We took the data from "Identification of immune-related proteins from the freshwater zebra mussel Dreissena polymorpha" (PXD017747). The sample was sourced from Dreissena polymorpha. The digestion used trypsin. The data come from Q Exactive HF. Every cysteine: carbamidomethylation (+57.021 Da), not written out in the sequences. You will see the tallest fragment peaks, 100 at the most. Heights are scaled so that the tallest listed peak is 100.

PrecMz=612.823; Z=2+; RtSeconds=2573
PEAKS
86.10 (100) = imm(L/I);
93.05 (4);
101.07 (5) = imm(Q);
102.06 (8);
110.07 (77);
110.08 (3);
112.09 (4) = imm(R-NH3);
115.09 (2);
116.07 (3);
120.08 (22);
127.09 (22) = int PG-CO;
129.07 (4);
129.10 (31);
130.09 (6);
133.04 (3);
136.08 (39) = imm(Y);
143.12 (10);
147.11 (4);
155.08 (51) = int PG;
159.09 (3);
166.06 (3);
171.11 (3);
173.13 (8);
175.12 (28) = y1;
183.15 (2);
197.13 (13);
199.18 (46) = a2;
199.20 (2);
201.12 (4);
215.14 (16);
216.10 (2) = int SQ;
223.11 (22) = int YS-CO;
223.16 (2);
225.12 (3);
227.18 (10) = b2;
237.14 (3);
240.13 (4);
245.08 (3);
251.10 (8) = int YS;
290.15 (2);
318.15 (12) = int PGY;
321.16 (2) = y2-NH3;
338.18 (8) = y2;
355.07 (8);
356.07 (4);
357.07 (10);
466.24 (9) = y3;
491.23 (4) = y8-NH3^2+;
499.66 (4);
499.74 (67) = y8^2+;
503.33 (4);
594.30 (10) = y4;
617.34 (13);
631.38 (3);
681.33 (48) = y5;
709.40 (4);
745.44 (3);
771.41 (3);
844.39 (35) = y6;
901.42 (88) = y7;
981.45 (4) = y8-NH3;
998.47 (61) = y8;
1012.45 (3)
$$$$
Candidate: LLPGYSQQYR
Confidence: almost certain
Elemental formula: C56H85N15O16
Theoretical neutral mass: 1223.6299 Da
Share of listed intensity explained: 69%
Cleavages seen: 8 of 9
Neutral mass: 1223.631 Da
Residues whose order the peaks leave open: none